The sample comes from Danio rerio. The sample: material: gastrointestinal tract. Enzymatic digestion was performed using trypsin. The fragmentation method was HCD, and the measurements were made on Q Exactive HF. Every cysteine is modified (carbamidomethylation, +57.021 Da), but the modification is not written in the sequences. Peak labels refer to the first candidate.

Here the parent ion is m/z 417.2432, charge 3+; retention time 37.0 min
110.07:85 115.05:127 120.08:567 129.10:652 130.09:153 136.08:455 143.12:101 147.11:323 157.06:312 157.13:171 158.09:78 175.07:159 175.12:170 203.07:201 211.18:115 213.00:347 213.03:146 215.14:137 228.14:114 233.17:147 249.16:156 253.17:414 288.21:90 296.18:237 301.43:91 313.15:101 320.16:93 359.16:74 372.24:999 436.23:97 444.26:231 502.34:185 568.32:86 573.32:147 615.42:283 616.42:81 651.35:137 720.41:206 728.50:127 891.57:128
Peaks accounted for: {"129.10": "y1-H2O", "136.08": "immonium Y", "147.11": "y1", "615.42": "y5", "203.07": "b2", "502.34": "y4", "175.07": "a2", "130.09": "y1-NH3", "573.32": "y10-NH3^2+", "891.57": "y7", "728.50": "y6", "320.16": "internal GVY", "359.16": "b4"}
Candidate peptides:
  SDGVYIINLKK	very high, 99%
PTMs: none
Formula: C57H96N14O17
Intensity explained: 35%
Cleavages seen: 6 of 10
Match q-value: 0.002
Source protein: Small ribosomal subunit protein uS2 (rpsa, Q803F6)
Position in protein: 43-53
Observed mass: 1248.708 Da